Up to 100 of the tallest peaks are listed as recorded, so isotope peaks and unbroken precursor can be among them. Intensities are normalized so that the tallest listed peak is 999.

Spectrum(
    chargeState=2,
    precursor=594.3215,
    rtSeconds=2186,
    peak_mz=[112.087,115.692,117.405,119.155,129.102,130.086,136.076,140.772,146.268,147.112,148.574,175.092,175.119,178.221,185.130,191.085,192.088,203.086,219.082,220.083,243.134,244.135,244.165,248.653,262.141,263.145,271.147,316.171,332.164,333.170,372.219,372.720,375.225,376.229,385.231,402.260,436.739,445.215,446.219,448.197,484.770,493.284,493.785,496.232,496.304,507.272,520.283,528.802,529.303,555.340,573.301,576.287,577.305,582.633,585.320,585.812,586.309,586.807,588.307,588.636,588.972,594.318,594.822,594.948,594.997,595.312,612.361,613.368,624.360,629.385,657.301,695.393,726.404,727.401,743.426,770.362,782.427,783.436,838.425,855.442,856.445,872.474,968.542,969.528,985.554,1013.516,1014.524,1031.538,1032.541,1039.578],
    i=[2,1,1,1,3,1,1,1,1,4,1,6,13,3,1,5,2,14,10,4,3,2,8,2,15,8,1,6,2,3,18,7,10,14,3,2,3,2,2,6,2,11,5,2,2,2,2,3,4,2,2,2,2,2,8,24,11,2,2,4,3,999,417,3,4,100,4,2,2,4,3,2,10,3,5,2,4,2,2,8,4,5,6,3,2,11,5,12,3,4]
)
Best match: MALENGGLARR (0.99)
Modifications: none
Chemical formula: C48H86N18O15S
Intensity explained: 86%
Cleavages seen: 7 of 10
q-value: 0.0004
Protein match: Inter-alpha-trypsin inhibitor heavy chain H4 (ITIH4, Q3T052)
Residues the ladder does not order: G6-L8, A9-R10
Assigned peaks:
mz,ion
175.12,y1
402.26,y3
629.39,y6
743.43,y7
372.22,y7++
872.47,y8
436.74,y8++
985.55,y9
493.28,y9++
528.80,y10++
203.09,b2
316.17,b3
445.22,b4
1013.52,b10
507.27,b10++
385.23,y3-NH3
555.34,y5-NH3
612.36,y6-NH3
726.40,y7-NH3
855.44,y8-NH3
968.54,y9-NH3
484.77,y9-NH3++
1039.58,y10-NH3
520.28,y10-NH3++
175.09,a2
585.32,prec-H2O++
585.81,prec-NH3++
594.32,prec++
185.13,int(AL)
243.13,int(LE)
112.09,imm(R-NH3)
372.72,y7++ isotope
493.79,y9++ isotope
529.30,y10++ isotope
586.31,prec-NH3++ isotope
586.81,prec-NH3++ 2nd isotope
594.82,prec++ isotope
613.37,y6-NH3 isotope
727.40,y7-NH3 isotope
856.45,y8-NH3 isotope
1014.52,b10 isotope

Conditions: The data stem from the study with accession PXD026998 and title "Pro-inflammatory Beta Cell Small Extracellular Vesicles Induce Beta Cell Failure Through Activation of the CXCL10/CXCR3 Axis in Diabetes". The analysed material came from Mus musculus. Digest: trypsin. Setup: Orbitrap Fusion Lumos, HCD.